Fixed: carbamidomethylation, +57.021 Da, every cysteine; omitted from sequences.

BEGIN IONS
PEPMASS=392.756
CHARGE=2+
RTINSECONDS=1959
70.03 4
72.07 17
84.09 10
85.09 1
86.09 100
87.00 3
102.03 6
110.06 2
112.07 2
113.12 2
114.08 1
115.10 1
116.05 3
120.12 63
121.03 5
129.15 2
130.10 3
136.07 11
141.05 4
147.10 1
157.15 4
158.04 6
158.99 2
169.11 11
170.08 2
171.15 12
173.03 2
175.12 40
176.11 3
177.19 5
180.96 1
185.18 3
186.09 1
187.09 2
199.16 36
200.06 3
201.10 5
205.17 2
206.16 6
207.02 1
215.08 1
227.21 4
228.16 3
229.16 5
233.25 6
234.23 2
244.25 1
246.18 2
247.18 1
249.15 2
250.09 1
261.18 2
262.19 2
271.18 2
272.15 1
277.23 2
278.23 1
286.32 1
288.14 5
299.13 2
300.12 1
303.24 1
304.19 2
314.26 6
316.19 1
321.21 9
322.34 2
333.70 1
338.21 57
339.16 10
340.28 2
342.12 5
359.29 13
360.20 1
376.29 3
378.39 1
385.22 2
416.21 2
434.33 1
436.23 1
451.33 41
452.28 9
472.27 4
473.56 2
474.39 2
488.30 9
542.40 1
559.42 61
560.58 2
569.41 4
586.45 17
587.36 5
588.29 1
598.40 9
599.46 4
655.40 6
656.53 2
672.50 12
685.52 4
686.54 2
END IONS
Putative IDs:
1. VVNLAIR (99%)
Mods: none
Monoisotopic mass: 783.4967 Da
Share of listed intensity explained: 33%
Cleavages seen: 6 of 6
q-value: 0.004
Species: Toxoplasma gondii
Measured neutral mass: 783.497 Da
Residues whose order the peaks leave open: none
Identified fragments: 86.09: imm L/I, 175.12: y1+, 199.16: b2+, 586.45: y5+, 359.29: y3+, 171.15: a2+, 288.14: y2+, 587.36: y5+ M+1, 472.27: y4+, 157.15: y1-H2O+, 685.52: y6+, 569.41: y5-NH3+, 271.18: y2-NH3+, 686.54: y6+ M+1, 360.20: y3+ M+1

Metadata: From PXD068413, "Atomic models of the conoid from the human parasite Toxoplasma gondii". Origin (species): Toxoplasma gondii. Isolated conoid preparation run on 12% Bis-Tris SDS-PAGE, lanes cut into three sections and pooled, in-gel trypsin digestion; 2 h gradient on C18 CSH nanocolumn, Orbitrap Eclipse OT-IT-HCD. Protease used: trypsin. Which instrument? Orbitrap Eclipse. MS2 resolution: low (0.5 m/z tolerance).